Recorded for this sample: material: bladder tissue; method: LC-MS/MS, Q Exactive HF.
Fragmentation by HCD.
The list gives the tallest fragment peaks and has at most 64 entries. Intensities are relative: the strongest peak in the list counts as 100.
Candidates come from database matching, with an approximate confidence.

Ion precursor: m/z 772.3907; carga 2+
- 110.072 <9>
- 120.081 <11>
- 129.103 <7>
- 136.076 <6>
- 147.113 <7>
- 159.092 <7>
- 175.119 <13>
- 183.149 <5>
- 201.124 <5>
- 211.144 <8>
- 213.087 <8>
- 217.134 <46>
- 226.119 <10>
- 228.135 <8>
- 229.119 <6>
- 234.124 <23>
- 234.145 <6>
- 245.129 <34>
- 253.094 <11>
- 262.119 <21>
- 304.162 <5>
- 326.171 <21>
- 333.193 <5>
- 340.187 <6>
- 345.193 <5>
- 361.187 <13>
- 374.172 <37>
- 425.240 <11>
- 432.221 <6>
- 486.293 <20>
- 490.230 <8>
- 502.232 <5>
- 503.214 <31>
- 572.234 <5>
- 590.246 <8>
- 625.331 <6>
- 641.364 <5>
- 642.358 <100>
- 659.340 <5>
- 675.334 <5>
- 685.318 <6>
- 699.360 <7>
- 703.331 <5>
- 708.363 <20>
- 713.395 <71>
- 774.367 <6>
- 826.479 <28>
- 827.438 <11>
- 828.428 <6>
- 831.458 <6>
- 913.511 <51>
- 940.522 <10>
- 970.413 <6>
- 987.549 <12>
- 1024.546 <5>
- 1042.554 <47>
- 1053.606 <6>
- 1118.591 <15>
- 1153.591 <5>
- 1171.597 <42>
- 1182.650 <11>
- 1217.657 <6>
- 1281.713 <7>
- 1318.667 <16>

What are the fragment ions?
ion	m/z
y1	175.119
y2	304.162
y3	432.221
y5	642.358
y6	713.395
y7	826.479
y8	913.511
y9	1042.554
y10	1171.597
y11	1318.667
y12 2+	708.363
b3	226.119
b5	502.232
y5-NH3	625.331
y9-H2O	1024.546
y10-H2O	1153.591
y12-H2O 2+	699.360
internal-PL-CO	183.149
internal-SL	201.124
internal-PL	211.144
internal-PF-CO	217.134
internal-PF	245.129
internal-PFE	374.172
internal-PFEE	503.214
internal-PFEES	590.246
internal-PFEESL	703.331
imm(F)	120.081

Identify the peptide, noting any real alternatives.
#1 GAPFEESLAPLQER - high, 99%

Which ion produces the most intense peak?
The ion at m/z 642.358 is y5, corresponding to the last 5 residues (PLQER), charge 1+.